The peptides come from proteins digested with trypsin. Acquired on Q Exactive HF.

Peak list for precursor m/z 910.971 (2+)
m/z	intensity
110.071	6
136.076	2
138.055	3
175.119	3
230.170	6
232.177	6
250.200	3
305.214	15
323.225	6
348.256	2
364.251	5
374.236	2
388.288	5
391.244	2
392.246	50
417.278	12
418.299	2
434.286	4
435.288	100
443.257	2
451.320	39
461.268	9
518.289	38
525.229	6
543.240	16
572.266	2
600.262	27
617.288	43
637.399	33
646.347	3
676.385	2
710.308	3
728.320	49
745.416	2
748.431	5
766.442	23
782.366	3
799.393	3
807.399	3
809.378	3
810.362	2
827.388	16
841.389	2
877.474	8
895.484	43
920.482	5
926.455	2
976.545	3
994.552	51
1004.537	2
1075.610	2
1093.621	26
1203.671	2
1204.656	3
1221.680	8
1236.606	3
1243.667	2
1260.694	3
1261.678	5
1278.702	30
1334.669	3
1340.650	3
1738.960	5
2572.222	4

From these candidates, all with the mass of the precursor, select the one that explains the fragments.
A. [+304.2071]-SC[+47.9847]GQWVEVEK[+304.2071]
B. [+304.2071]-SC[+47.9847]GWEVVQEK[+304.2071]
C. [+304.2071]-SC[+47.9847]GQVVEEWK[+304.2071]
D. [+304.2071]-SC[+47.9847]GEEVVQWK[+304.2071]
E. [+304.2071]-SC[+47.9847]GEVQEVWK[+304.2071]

[+304.2071]-SC[+47.9847]GQVVEEWK[+304.2071], option C.

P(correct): 0.90
Fragment matches:
ion	m/z
cleaved tag	305.214
a1	364.251
b1	392.246
y1	451.320
b2-H2O	525.229
b2	543.240
a3	572.266
b3	600.262
y2	637.399
b4-H2O	710.308
b4	728.320
y3-H2O	748.431
y3	766.442
a5	799.393
b5-H2O	809.378
b5-NH3	810.362
b5	827.388
y4-H2O	877.474
y4	895.484
b6	926.455
y5-H2O	976.545
y5	994.552
y6-H2O	1075.610
y6	1093.621
y7-H2O	1203.671
y7-NH3	1204.656
y7	1221.680
y8-H2O	1260.694
y8-NH3	1261.678
y8	1278.702